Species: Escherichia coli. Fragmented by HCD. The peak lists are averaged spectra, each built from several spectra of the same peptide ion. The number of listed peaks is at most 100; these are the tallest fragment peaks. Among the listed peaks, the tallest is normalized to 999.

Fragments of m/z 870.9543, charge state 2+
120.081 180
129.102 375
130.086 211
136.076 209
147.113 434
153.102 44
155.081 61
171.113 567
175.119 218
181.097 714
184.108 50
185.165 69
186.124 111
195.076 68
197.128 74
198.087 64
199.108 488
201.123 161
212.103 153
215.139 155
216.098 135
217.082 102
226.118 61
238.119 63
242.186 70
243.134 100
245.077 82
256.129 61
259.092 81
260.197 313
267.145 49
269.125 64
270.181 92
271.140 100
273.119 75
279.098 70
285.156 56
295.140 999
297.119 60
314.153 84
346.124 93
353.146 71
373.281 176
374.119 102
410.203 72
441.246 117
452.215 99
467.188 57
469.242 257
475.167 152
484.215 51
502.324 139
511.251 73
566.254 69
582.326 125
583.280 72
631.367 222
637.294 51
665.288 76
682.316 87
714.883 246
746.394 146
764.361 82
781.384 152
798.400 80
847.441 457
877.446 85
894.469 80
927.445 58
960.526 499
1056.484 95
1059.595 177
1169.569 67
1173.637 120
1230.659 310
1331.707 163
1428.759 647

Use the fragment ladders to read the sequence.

The precursor at m/z 870.9543, charge 2+, has a neutral mass of 1739.894 Da.

y series | from C-terminus | start H2O + H+ (19.018):
y1 147.113: +128.095 = K
y2 260.197: +113.084 = L/I
y3 373.281: +113.084 = L/I
y4 502.324: +129.043 = E
y5 631.367: +129.043 = E
y6 746.394: +115.027 = D
y7 847.441: +101.047 = T
y8 960.526: +113.085 = L/I
y9 1059.595: +99.069 = V
y10 1173.637: +114.042 = N
y11 1230.659: +57.022 = G
y12 1331.707: +101.048 = T
y13 1428.759: +97.052 = P
Last y -> MH+ (whole peptide): 312.14 = a gap of unknown composition

Reading from the N-terminal end, the b series starts at a proton (1.007):
b2 199.108: +198.101 = a gap that fits P + T (order open)
b4 410.203: +211.095 = a gap that fits N + P (order open)
b5 511.251: +101.048 = T
b7 682.316: +171.065 = a gap that fits G + N (order open)
b8 781.384: +99.068 = V
b9 894.469: +113.085 = L/I

Across the two ladders, b 199.108 to the complement of y 1428.759: 114.04 = N

These steps get as far as [gap 198.101]NPTGNVLTDEELLK, leaving the gaps open. L = Leu or Ile.

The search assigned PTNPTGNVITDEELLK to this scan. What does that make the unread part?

The gap of 198.101 is PT, calculated 198.100.
Peptide mass: 1739.894 Da (calculated).

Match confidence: 0.99
Fragment annotation:
mz,ion
129.102,y1-18
130.086,y1-17
147.113,y1
171.113,a2
181.097,b2-18
184.108,int(NP-28)
197.128,int(IT-18)
198.087,int(TN-18)
199.108,b2
212.103,int(NP)
215.139,int(IT)
216.098,int(TN)
217.082,int(TD)
238.119,int(PTG-18)
242.186,y2-18
243.134,int(EL)
245.077,int(DE)
256.129,int(PTG)
259.092,int(EE)
260.197,y2
271.140,int(GNV)
273.119,int(TGN)
285.156,a3
295.140,b3-18
346.124,int(TDE)
373.281,y3
374.119,int(DEE)
410.203,b4
469.242,int(PTGNV)
475.167,int(TDEE)
502.324,y4
511.251,b5
582.326,int(PTGNVI)
631.367,y5
665.288,b7-17
682.316,b7
714.883,y13(2+)
746.394,y6
764.361,b8-17
781.384,b8
847.441,y7
877.446,b9-17
894.469,b9
960.526,y8
1059.595,y9
1173.637,y10
1230.659,y11
1331.707,y12
1428.759,y13